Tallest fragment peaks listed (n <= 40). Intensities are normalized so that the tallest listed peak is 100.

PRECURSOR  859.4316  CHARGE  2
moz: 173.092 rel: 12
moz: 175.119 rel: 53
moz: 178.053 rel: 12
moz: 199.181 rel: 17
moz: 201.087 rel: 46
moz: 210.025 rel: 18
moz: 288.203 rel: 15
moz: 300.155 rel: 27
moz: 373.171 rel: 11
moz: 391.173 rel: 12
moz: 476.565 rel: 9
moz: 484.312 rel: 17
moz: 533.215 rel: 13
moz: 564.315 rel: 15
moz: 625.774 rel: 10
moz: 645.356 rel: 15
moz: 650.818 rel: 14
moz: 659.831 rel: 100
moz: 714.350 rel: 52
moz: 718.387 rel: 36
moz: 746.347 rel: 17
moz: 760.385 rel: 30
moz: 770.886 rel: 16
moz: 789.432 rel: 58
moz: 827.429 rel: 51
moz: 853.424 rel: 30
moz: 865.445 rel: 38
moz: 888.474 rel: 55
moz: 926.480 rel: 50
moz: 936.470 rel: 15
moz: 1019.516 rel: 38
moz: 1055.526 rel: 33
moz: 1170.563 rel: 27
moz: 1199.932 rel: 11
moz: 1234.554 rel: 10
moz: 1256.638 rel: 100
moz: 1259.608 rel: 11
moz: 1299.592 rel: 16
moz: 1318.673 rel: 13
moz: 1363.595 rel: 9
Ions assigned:
mz,ion
175.119,y1
199.181,a2
484.312,b4
564.315,y4
714.350,y12-CH4SO++
718.387,y6-CH4SO
746.347,y12++
827.429,p-CH4SO++
853.424,y7
865.445,b7
926.480,y8-CH4SO
936.470,b8
1055.526,y9-CH4SO
1234.554,y10
1299.592,y11-CH4SO
1363.595,y11
Proposed peptide: LLKEDEHAAM(ox)FLER - 99%
Theoretical neutral mass: 1716.8505 Da
Precursor error: -1.1 ppm
Intensity explained: 40%
Bonds covered: 7 of 13
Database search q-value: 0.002
Protein: ferroxidase (cp, A0A1S3KL83)
Residues: 48-61
Observed mass: 1716.849 Da
Order not shown by the fragments: D5-H7, A9-M10, F11-E13

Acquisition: Sampled organism(s): Salmo salar. Recorded for this sample: material: blood plasma. Digestion protease: trypsin. For these measurements the instrument was Q Exactive.